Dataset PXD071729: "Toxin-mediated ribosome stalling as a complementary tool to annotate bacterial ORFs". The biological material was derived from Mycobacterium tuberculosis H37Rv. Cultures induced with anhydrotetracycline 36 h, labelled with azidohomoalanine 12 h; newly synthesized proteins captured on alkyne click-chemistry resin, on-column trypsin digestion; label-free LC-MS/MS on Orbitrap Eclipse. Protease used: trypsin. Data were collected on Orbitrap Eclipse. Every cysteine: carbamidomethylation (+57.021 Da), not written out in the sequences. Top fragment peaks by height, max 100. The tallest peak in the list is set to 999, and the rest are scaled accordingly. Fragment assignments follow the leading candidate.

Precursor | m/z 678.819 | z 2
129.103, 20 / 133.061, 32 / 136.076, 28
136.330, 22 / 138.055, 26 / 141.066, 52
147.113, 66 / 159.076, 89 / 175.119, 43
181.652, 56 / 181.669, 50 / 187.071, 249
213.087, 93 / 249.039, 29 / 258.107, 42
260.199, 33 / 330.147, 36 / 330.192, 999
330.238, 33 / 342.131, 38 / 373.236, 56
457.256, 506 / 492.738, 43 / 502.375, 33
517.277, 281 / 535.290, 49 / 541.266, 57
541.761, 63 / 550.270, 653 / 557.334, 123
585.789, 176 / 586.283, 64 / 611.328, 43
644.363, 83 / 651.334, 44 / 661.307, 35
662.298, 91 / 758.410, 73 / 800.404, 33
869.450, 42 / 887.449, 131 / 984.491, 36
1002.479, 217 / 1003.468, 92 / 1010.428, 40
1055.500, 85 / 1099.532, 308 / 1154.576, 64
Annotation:
| m/z | ion |
|---|---|
| 550.270 | y10++ |
| 1099.532 | y10+ |
| 187.071 | b2+ |
| 1002.479 | y9+ |
| 585.789 | y11++ |
| 887.449 | y8+ |
| 557.334 | y5+ |
| 213.087 | internal PD |
| 159.076 | a2+ |
| 644.363 | y6+ |
| 758.410 | y7+ |
| 147.113 | y1+ |
| 541.761 | y10-NH3++ |
| 541.266 | y10-H2O++ |
| 492.738 | y9-H2O++ |
| 258.107 | b3+ |
| 869.450 | y8-H2O+ |
| 342.131 | internal PDE |
| 260.199 | y2+ |
| 129.103 | y1-H2O+ |
Peptide matches:
  GEAPDENSPEAIK - 99%
PTMs: none
Elemental formula: C56H89N15O24
Matched intensity: 47%
Cleavages seen: 9 of 12
Protein match: Methionine synthase (metH, O33259)
Location: 861-873